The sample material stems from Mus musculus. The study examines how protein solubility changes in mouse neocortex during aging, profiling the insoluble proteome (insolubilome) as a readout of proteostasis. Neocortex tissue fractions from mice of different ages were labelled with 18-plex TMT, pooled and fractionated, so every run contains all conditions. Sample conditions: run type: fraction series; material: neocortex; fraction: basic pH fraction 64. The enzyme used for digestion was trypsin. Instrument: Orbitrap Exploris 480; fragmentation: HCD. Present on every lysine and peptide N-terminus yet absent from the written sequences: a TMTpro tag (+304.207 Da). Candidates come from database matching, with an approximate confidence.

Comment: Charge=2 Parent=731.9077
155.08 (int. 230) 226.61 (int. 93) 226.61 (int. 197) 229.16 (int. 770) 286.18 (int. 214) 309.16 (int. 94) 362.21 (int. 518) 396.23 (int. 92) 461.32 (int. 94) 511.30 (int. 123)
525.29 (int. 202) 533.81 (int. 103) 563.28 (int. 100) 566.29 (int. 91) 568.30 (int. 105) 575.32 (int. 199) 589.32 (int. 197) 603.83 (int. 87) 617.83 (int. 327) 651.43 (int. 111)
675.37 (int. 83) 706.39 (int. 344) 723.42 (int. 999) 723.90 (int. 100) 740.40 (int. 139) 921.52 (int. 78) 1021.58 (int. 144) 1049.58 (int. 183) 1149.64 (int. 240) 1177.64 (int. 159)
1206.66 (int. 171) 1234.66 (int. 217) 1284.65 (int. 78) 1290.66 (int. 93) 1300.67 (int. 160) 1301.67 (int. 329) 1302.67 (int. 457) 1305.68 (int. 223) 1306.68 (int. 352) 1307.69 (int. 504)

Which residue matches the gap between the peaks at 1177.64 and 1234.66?
Subtraction gives 57.02, which matches the residue mass of glycine (G) (57.02).

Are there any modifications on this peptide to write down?
No, nothing to report.

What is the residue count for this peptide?
Peptide length = 10 residues.

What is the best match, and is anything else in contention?
1) RFDPTQQGPI | 0.99

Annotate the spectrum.
y2 (229.16); y3 (286.18); y7 (740.40); b1 (461.32); b3 (723.42); b5 (921.52); b6 (1049.58); b6++ (525.29); b7 (1177.64); b7++ (589.32); b8 (1234.66); b8++ (617.83); y4-H2O (396.23); b3-NH3 (706.39); a6 (1021.58); a7 (1149.64); a8 (1206.66); int GP (155.08)

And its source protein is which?
Disintegrin and metalloproteinase domain-containing protein 23 (Adam23, Q9R1V7), residues 820 to 829.